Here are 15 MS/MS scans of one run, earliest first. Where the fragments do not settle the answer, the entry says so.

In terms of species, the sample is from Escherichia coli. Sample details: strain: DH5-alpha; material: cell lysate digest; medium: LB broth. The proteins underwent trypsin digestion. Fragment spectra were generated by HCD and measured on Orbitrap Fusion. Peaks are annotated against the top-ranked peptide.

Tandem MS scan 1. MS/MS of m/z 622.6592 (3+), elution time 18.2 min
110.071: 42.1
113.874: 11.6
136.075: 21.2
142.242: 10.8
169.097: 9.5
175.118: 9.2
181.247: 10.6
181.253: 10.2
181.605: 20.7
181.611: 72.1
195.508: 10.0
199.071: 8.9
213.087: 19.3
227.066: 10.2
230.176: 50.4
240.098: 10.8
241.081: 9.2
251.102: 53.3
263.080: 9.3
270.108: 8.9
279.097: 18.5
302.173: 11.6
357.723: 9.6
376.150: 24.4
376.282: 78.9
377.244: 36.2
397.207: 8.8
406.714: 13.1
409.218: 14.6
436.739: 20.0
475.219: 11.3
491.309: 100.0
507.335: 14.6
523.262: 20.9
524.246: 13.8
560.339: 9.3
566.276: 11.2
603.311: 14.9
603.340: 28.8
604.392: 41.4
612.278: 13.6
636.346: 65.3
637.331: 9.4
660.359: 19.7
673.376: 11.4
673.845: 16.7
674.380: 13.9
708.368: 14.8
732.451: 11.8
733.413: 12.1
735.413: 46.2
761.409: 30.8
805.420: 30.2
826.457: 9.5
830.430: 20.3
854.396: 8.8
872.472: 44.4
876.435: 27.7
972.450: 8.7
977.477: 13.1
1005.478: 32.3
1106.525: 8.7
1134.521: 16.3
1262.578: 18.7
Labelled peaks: 357.723 (y_4-18^2), 376.282 (y_1), 377.244 (b_1), 491.309 (y_2), 603.340 (b_3), 604.392 (y_3), 660.359 (b_4), 732.451 (y_4), 733.413 (a_5), 761.409 (b_5), 876.435 (b_6), 1005.478 (b_7), 1106.525 (a_8), 1134.521 (b_8), 1262.578 (b_9)
Candidate: (+229.16)-FPEGTS(+27.99)EEQIDK(+229.16)
Conf.: fairly high, 85%
Precursor mass error: +5.2 ppm | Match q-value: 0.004 | Precursor neutral mass: 1864.956 Da

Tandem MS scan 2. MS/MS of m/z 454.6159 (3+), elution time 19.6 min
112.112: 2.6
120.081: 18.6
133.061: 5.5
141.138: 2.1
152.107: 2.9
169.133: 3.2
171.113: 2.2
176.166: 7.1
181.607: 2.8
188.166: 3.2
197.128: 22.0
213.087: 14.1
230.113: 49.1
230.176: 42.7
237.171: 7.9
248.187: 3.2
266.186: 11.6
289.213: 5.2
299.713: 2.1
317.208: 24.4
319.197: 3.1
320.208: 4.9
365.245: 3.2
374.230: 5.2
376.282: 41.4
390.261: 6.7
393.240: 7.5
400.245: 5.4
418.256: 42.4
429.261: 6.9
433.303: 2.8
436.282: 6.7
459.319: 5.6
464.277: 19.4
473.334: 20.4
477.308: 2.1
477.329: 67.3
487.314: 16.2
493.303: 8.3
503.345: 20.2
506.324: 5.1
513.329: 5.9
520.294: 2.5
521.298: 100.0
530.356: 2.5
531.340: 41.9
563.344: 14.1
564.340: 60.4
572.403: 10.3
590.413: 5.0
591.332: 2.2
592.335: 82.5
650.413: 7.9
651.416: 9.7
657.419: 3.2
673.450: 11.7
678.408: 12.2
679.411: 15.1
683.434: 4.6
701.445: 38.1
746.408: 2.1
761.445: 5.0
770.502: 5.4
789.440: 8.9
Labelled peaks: no ion series assigned
Candidate: no peptide assigned
Precursor neutral mass: 1360.826 Da

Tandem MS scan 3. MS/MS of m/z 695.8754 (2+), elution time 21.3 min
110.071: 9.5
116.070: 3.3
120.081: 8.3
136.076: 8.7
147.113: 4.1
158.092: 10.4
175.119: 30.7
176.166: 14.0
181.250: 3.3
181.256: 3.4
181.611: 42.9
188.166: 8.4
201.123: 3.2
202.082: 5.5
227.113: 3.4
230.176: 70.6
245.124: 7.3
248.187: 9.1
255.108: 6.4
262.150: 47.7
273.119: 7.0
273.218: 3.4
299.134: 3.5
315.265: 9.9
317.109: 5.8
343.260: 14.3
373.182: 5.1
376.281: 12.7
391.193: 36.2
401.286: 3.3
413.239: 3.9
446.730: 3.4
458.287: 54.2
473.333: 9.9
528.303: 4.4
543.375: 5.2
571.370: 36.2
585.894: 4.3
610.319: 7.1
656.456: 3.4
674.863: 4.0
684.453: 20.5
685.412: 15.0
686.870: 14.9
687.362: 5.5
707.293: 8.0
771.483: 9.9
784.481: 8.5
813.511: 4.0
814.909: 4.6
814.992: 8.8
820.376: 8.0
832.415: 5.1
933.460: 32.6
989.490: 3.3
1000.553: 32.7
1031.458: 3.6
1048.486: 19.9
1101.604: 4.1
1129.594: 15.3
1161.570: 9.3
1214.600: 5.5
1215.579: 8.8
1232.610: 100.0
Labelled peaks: 158.092 (y_1-17), 175.119 (y_1), 201.123 (int IS), 202.082 (int SN), 245.124 (y_2-17), 262.150 (y_2), 315.265 (a_1), 317.109 (int SND), 343.260 (b_1), 373.182 (y_3-18), 391.193 (y_3), 458.287 (b_2), 543.375 (a_3), 571.370 (b_3), 656.456 (a_4), 684.453 (b_4), 686.870 (prec-18^2), 687.362 (prec-17^2), 707.293 (y_6), 771.483 (b_5), 820.376 (y_7), 933.460 (y_8), 1000.553 (b_7), 1031.458 (y_9-17), 1048.486 (y_9), 1101.604 (a_8), 1129.594 (b_8)
Candidate: (+229.16)-LDLISNDESR
Conf.: high, 99%
Precursor mass error: +4.3 ppm | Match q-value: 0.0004 | Precursor neutral mass: 1389.736 Da

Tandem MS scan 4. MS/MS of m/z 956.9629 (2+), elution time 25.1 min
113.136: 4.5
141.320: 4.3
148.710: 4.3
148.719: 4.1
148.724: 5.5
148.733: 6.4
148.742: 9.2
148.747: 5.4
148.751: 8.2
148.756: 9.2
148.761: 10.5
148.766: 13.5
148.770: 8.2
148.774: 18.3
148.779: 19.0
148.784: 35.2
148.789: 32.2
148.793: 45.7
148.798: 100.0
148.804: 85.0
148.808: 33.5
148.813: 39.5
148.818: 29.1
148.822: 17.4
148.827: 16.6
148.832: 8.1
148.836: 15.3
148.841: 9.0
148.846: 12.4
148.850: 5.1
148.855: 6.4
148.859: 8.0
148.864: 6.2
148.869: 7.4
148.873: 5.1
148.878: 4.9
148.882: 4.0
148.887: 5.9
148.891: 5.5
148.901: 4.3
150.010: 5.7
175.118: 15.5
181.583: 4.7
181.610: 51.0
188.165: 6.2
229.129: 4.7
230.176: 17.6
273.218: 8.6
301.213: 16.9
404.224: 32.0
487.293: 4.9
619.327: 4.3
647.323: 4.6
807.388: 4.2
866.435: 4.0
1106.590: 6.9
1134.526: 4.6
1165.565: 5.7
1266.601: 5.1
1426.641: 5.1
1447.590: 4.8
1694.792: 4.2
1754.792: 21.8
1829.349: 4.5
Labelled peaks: 175.118 (y_1), 229.129 (y_2-17), 301.213 (b_1), 404.224 (y_4), 487.293 (b_2), 619.327 (a_3), 647.323 (b_3), 866.435 (y_8), 1134.526 (b_9), 1165.565 (y_12), 1266.601 (y_13), 1426.641 (y_14)
Candidate: (+229.16)-AWC(+57.02)TGGGQSFIDSAAR
Conf.: fairly high, 90%
Precursor mass error: +0.6 ppm | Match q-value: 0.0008 | Precursor neutral mass: 1911.911 Da

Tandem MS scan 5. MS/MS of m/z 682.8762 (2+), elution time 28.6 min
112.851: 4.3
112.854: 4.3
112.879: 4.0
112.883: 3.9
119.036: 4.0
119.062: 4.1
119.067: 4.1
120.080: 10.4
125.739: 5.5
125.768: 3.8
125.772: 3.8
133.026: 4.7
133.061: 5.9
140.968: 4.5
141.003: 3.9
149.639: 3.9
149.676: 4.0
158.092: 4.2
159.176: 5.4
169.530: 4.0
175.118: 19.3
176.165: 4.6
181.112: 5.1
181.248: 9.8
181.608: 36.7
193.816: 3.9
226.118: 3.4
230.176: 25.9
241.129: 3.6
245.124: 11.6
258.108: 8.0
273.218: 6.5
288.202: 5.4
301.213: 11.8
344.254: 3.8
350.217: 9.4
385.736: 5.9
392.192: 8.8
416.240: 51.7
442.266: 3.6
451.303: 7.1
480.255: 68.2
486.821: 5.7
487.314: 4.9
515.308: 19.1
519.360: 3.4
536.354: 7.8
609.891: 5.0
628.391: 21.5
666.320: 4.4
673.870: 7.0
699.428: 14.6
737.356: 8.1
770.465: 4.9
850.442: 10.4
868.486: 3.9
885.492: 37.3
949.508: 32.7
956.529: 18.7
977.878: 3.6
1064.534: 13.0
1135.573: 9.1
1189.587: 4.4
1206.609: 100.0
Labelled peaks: 120.080 (imm F), 158.092 (y_1-17), 175.118 (y_1), 245.124 (y_2-17), 258.108 (int AAD), 301.213 (b_1), 392.192 (y_3-17), 416.240 (b_2), 480.255 (y_4), 487.314 (a_3), 515.308 (b_3), 628.391 (b_4), 666.320 (y_6), 673.870 (prec-18^2), 699.428 (b_5), 737.356 (y_7), 770.465 (b_6), 850.442 (y_8), 885.492 (b_7), 949.508 (y_9), 956.529 (b_8), 1064.534 (y_10)
Candidate: (+229.16)-ADVLAADAFSR
Conf.: high, 99%
Precursor mass error: +5.8 ppm | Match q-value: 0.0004 | Precursor neutral mass: 1363.738 Da

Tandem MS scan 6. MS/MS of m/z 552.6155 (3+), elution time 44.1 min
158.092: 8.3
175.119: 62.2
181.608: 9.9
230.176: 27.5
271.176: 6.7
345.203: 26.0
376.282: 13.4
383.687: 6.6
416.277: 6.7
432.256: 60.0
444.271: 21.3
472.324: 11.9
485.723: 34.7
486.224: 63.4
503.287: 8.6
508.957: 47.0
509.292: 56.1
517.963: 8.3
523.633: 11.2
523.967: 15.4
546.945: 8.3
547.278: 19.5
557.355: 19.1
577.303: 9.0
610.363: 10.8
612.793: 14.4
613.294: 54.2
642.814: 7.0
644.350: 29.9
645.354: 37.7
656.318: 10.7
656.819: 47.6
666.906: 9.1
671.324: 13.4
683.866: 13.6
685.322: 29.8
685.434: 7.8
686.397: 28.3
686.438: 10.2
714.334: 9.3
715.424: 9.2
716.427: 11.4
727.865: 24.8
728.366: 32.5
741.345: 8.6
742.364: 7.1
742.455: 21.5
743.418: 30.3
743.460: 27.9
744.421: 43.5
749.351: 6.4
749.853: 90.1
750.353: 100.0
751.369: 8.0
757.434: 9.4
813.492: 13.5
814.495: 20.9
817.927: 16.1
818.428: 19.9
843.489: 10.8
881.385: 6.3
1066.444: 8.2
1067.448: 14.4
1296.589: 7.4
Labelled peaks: 158.092 (y_1-17), 175.119 (y_1), 271.176 (y_2-17), 345.203 (b_1), 416.277 (a_2), 432.256 (y_4), 444.271 (b_2), 485.723 (y_9^2), 546.945 (prec-17^3), 557.355 (b_3), 656.318 (y_12^2), 686.397 (b_4), 750.353 (y_7-18), 757.434 (b_5), 881.385 (y_8-18)
Candidate: (+229.16)-DVLEAMQADSGIR and a sodium ion in place of a proton (+21.982 Da), position not fixed by the fragments
Conf.: fairly high, 90%
Precursor neutral mass: 1654.825 Da

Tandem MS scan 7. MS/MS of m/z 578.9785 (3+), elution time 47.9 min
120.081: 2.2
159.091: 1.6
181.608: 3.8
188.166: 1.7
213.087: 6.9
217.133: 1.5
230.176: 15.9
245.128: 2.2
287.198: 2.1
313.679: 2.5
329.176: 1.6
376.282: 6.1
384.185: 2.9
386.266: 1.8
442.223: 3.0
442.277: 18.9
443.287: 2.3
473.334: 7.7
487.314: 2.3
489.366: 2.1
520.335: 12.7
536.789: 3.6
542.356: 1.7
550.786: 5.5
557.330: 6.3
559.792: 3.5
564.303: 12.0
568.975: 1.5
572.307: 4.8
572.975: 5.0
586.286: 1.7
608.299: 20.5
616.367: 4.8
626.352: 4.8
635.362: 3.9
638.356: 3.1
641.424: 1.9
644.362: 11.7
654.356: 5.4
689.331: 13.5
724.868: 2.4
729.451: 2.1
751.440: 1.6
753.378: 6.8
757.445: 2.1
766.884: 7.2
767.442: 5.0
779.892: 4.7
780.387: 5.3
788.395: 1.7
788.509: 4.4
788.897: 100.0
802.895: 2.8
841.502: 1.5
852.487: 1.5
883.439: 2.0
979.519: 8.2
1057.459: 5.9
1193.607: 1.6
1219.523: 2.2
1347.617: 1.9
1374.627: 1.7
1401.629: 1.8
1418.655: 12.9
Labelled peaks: 120.081 (imm F), 376.282 (y_1), 442.223 (y_6^2), 520.335 (y_3), 572.975 (prec-18^3), 635.362 (y_4), 638.356 (b_4), 724.868 (y_11^2), 751.440 (b_5), 852.487 (b_6), 883.439 (y_6)
Candidate: (+229.16)-GFGFITPEDGSK(+229.16) plus a sodium ion in place of a proton (+21.982 Da), site not determined
Conf.: low, 40%
Precursor neutral mass: 1733.914 Da

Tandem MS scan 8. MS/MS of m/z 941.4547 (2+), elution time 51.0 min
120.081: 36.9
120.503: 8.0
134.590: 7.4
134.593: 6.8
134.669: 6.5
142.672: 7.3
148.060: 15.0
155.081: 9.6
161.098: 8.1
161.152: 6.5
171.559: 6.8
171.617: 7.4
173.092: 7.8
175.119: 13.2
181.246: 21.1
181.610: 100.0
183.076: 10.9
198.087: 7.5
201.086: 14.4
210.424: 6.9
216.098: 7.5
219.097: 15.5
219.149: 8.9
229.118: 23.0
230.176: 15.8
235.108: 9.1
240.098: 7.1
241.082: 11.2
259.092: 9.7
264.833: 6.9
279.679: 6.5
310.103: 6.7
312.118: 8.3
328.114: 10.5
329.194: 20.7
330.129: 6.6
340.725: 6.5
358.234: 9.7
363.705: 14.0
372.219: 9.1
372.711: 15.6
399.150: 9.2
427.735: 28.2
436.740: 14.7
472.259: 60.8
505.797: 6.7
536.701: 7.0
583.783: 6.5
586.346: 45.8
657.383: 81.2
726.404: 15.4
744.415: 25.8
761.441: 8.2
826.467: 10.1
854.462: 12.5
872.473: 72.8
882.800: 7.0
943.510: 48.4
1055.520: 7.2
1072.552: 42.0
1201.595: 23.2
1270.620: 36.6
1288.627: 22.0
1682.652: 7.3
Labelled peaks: 120.081 (imm F), 148.060 (y_1), 198.087 (int SQ-18), 201.086 (y_2-18), 216.098 (int SQ), 219.097 (y_2), 229.118 (int DL), 235.108 (int SF), 241.082 (int EE-18), 259.092 (int EE), 330.129 (y_3-18), 358.234 (b_1), 586.346 (b_3), 657.383 (b_4), 726.404 (b_5-18), 744.415 (b_5), 854.462 (b_6-18), 872.473 (b_6), 943.510 (b_7), 1055.520 (b_8-17), 1072.552 (b_8), 1201.595 (b_9), 1270.620 (b_10-18), 1288.627 (b_10)
Candidate: (+229.16)-QDLASQAEESFVEAE
Conf.: high, 99%
Precursor mass error: +5.6 ppm | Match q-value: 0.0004 | Precursor neutral mass: 1880.895 Da

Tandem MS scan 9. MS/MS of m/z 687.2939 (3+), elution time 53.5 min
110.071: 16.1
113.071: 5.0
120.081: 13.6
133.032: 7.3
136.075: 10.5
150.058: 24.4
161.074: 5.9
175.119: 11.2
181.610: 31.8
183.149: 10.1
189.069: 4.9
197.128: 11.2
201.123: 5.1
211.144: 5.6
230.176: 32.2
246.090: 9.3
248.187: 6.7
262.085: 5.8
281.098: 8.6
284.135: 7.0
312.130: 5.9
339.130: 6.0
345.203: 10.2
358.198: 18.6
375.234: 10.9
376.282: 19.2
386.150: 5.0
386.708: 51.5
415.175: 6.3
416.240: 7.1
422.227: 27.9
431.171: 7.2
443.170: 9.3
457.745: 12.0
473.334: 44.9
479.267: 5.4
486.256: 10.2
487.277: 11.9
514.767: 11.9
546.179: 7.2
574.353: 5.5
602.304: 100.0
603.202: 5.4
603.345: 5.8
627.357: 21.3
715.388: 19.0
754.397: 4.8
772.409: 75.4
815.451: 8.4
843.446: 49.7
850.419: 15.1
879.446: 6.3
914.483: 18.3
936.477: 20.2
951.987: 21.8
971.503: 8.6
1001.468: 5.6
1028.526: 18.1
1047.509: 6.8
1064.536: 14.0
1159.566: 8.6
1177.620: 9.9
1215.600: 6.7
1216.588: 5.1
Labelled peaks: 150.058 (y_1), 246.090 (int GGM), 262.085 (int GGM(+15.99)), 281.098 (y_2), 345.203 (b_1), 416.240 (b_2), 487.277 (b_3), 602.304 (b_4), 715.388 (b_5), 754.397 (b_6-18), 772.409 (b_6), 815.451 (a_7), 843.446 (b_7), 914.483 (b_8), 971.503 (b_9), 1028.526 (b_10), 1159.566 (b_11), 1216.588 (b_12)
Candidate: (+229.16)-DAADLGAAGGMGGM(+15.99)GGMGGMM
Conf.: low, 50%
Next best: (+229.16)-DAADLGAAGGMGGMGGM(+15.99)GGMM - low, 40%; (+229.16)-DAADLGAAGGMGGMGGMGGM(+15.99)M - very low, 5%
Precursor neutral mass: 2058.860 Da

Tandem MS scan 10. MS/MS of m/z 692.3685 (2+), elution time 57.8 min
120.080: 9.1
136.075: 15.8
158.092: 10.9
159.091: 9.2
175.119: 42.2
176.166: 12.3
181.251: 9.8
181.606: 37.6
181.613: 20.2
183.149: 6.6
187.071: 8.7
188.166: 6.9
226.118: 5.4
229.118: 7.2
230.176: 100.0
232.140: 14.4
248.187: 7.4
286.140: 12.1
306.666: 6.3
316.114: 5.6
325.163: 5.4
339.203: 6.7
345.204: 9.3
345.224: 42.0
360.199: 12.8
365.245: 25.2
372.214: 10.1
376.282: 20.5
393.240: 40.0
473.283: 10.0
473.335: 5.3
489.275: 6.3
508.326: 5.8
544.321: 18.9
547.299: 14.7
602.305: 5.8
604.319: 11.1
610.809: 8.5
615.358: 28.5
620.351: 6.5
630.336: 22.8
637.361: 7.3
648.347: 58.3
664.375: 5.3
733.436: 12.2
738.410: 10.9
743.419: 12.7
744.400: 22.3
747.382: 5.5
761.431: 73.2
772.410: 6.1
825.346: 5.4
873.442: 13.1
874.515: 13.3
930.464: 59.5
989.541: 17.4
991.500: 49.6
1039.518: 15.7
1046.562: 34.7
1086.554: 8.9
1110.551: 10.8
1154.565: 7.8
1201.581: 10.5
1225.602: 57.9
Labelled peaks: 120.080 (imm F), 136.075 (imm Y), 158.092 (y_1-17), 159.091 (imm W), 175.119 (y_1), 286.140 (int DAV), 345.224 (y_3), 365.245 (a_1), 393.240 (b_1), 637.361 (b_3), 738.410 (b_4), 747.382 (y_6), 991.500 (y_8), 1039.518 (b_6), 1110.551 (b_7)
Candidate: (+229.16)-YPFTWDAVR
Conf.: high, 99%
Precursor mass error: +2.8 ppm | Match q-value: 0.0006 | Precursor neutral mass: 1382.722 Da

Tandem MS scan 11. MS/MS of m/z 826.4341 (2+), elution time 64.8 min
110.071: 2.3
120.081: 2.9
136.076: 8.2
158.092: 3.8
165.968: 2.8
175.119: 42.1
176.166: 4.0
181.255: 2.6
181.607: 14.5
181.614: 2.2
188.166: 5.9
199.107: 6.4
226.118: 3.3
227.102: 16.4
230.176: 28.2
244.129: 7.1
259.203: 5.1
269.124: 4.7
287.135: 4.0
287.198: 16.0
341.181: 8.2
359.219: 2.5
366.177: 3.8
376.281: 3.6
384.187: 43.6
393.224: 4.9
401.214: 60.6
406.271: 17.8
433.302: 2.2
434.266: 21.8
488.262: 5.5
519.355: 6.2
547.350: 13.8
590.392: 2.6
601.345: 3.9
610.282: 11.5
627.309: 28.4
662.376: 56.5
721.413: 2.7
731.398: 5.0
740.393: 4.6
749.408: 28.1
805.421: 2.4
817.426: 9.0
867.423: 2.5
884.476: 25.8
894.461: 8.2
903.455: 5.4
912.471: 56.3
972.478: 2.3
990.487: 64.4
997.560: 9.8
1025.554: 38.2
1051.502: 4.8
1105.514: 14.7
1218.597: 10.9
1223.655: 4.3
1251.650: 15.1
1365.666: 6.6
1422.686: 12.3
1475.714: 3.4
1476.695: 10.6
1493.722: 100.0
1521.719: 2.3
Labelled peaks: 120.081 (imm F), 136.076 (imm Y), 158.092 (y_1-17), 175.119 (y_1), 199.107 (int PE-28), 227.102 (int PE), 287.135 (y_2-17), 384.187 (y_3-17), 401.214 (y_3), 610.282 (y_5-17), 627.309 (y_5), 662.376 (b_4), 731.398 (b_5-18), 740.393 (y_6), 749.408 (b_5), 817.426 (prec-18^2), 884.476 (a_6), 894.461 (b_6-18), 903.455 (y_7), 912.471 (b_6), 972.478 (y_8-18), 990.487 (y_8), 997.560 (a_7), 1025.554 (b_7), 1105.514 (y_9), 1218.597 (y_10), 1223.655 (a_9), 1251.650 (b_9), 1365.666 (y_11)
Candidate: (+229.16)-GFLDSYIPEPER
Conf.: high, 99%
Precursor mass error: +4.9 ppm | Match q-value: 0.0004 | Precursor neutral mass: 1650.854 Da

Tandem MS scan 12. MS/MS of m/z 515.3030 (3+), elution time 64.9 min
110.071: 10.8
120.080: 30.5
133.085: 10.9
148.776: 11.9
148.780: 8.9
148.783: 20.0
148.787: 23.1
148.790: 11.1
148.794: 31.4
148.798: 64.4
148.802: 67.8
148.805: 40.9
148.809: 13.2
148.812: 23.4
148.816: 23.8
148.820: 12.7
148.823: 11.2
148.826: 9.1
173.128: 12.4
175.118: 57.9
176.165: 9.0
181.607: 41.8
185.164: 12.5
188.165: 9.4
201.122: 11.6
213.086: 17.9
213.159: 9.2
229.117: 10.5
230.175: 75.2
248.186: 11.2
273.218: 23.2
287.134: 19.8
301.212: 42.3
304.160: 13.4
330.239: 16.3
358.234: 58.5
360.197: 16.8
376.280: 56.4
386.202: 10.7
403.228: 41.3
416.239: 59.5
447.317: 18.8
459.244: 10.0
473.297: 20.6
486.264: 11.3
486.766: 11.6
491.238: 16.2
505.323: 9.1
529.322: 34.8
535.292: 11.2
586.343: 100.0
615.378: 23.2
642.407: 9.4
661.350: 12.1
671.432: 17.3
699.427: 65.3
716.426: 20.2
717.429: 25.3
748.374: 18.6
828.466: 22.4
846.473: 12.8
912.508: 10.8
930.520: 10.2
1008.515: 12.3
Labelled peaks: 175.118 (y_1), 273.218 (a_1), 287.134 (y_2-17), 301.212 (b_1), 304.160 (y_2), 386.202 (y_3-17), 403.228 (y_3), 416.239 (b_2), 529.322 (b_3), 586.343 (b_4), 615.378 (y_5), 671.432 (a_5), 699.427 (b_5), 716.426 (y_6), 828.466 (b_6)
Candidate: (+229.16)-ADLGLETVIVER
Conf.: high, 99%
Precursor mass error: +3.3 ppm | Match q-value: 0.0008 | Precursor neutral mass: 1542.887 Da

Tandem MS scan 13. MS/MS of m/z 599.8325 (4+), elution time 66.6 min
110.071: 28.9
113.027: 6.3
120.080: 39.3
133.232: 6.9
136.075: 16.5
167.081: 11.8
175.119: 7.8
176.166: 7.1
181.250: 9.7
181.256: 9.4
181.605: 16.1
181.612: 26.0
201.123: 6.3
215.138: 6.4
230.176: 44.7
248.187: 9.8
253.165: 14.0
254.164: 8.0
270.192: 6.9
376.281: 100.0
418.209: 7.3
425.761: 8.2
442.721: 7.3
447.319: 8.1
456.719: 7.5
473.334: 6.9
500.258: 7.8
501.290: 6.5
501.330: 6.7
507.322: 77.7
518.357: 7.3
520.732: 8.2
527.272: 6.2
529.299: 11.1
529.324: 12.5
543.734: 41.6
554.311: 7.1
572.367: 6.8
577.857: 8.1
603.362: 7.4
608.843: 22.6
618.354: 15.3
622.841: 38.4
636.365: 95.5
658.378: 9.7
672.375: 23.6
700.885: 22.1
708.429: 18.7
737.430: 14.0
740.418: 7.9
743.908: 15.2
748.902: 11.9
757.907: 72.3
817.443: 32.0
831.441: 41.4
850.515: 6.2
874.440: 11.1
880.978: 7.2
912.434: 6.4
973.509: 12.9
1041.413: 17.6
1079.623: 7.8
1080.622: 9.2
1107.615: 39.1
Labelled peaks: 110.071 (imm H), 120.080 (imm F), 175.119 (b_3-18^2), 253.165 (b_2-17), 254.164 (y_2^2), 270.192 (b_2), 418.209 (int VGNF), 425.761 (b_8^2), 554.311 (b_11^2), 618.354 (y_3-18), 622.841 (b_12^2), 636.365 (y_3), 672.375 (b_13^2), 700.885 (b_14^2), 737.430 (b_7), 748.902 (b_15-18^2), 757.907 (b_15^2), 831.441 (b_16^2), 850.515 (b_8), 880.978 (b_17^2), 1079.623 (a_11), 1080.622 (a_11 isotope), 1107.615 (b_11)
Candidate: LRPGAELLEGAHVGNFVEMK(+229.16)
Conf.: high, 99%
Precursor mass error: +5.2 ppm | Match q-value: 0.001 | Precursor neutral mass: 2395.301 Da

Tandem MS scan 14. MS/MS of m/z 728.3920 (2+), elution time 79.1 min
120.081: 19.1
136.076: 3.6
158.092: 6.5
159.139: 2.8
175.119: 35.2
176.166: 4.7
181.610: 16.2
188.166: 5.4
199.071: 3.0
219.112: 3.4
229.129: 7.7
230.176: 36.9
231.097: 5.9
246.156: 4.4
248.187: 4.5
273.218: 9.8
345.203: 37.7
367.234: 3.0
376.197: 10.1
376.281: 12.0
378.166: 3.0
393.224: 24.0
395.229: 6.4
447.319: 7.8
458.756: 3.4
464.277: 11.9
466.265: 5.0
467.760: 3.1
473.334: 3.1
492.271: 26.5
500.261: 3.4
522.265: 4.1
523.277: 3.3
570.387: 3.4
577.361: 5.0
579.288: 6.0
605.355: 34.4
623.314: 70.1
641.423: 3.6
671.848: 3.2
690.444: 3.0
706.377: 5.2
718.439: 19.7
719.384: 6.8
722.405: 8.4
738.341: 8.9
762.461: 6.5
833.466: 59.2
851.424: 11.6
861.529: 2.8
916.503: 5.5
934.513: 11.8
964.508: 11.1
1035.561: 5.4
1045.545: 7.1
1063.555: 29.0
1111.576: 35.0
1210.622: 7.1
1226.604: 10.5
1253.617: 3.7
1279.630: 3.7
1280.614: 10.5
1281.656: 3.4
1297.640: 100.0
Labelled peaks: 120.081 (imm F), 158.092 (y_1-17), 175.119 (y_1), 219.112 (int FA), 229.129 (y_2-17), 231.097 (int TE), 246.156 (y_2), 345.203 (b_1), 376.197 (y_3-17), 378.166 (int TEF), 393.224 (y_3), 464.277 (a_2), 492.271 (b_2), 522.265 (y_4), 577.361 (a_3), 605.355 (b_3), 623.314 (y_5), 718.439 (b_4), 719.384 (prec-18^2), 738.341 (y_6), 833.466 (b_5), 851.424 (y_7), 916.503 (b_6-18), 934.513 (b_6), 964.508 (y_8), 1035.561 (a_7), 1045.545 (b_7-18), 1063.555 (b_7), 1111.576 (y_9), 1210.622 (b_8), 1281.656 (b_9)
Candidate: (+229.16)-DFLLDTEFAR
Conf.: high, 99%
Precursor mass error: +5.9 ppm | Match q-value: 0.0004 | Precursor neutral mass: 1454.769 Da

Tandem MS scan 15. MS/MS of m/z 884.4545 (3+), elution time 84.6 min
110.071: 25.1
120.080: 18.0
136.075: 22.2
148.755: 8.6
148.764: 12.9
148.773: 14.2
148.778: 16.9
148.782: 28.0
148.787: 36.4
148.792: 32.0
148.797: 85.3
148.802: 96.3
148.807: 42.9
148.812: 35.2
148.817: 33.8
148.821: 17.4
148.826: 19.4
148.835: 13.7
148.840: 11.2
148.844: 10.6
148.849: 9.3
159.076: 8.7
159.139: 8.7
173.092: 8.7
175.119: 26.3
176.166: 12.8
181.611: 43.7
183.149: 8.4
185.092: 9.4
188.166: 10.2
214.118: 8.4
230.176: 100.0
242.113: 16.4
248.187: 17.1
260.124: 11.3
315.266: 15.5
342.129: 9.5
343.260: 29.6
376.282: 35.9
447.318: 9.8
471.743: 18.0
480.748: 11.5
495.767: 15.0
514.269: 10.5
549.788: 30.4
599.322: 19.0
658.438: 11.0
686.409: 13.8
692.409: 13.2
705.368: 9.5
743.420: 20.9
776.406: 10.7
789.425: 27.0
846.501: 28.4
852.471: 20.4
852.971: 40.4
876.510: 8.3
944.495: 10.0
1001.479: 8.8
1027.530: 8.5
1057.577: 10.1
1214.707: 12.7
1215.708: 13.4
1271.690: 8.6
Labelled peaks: 110.071 (imm H), 120.080 (imm F), 136.075 (imm Y), 175.119 (y_1), 514.269 (y_8^2), 743.420 (b_5), 789.425 (y_6), 1027.530 (y_8), 1057.577 (b_9)
Candidate: (+229.16)-IPSSEIGSGYFQETHPQELFR
Conf.: medium, 65%
Precursor neutral mass: 2650.342 Da